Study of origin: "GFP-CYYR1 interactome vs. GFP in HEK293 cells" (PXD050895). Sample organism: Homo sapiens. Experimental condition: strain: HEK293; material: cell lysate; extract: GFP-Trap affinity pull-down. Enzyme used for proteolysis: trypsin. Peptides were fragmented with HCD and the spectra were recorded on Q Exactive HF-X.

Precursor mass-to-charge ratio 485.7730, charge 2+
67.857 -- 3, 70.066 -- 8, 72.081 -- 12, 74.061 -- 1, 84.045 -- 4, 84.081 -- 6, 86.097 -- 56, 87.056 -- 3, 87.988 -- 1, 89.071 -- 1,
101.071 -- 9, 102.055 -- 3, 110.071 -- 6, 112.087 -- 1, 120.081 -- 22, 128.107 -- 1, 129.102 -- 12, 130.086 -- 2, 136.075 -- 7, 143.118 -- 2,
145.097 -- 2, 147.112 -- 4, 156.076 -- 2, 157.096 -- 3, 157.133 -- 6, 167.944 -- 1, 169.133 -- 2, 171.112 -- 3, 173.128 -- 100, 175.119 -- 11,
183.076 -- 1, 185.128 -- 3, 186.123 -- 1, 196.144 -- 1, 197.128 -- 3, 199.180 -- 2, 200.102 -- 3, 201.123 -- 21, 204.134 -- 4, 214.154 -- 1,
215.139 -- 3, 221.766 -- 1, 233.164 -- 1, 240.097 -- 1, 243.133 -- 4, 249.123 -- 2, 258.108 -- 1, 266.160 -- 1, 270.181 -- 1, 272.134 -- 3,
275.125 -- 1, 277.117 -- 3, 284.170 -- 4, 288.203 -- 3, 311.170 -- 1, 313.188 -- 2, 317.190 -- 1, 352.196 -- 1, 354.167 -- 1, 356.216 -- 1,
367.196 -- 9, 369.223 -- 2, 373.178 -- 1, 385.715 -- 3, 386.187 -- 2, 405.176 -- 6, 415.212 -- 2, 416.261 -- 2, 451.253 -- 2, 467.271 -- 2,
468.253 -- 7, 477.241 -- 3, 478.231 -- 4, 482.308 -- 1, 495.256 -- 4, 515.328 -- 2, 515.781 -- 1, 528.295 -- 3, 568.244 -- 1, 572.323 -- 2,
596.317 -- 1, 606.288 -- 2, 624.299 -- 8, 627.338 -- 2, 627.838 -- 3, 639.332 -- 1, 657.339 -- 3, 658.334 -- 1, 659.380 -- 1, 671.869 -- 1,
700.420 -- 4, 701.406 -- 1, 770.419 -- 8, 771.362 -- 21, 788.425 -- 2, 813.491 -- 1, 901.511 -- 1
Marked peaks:
| m/z | ion |
|---|---|
| 147.112 | y1 +K |
| 284.170 | y2 +H |
| 415.212 | y3 +M |
| 528.295 | y4 +I |
| 657.339 | y5 +E |
| 770.419 | y6 +L |
| 385.715 | y6²⁺ |
| 201.123 | b2 +SI |
| 129.102 | y1-H2O |
| 130.086 | y1-NH3 |
| 266.160 | y2-H2O |
| 639.332 | y5-H2O |
| 173.128 | a2 |
| 215.139 | internal-LE-CO |
| 243.133 | internal-LE |
| 356.216 | internal-ILE |
| 84.045 | Imm-E-H2O |
| 84.081 | Imm-K-NH3 |
| 86.097 | Imm-L/I |
| 102.055 | Imm-E |
| 110.071 | Imm-H |
First choice: SILEIMHK
Chance of being right: 0.99
Formula: C43H75N11O12S
Cleavages seen: 6 of 7
From protein: Insulin-like growth factor 2 mRNA-binding protein 3 (IGF2BP3, O00425)
Location: 259-266
Taxon: Homo sapiens
Measured neutral mass: 969.531 Da
Residues whose order the peaks leave open: S1-I2
Likely co-fragmented peptide: LAQLELENKELR, 3+, precursor 485.94. Ions: y1 175.119, b2 185.128, y2 288.203, b3 313.188, y5 659.380, y6 788.425, y7 901.511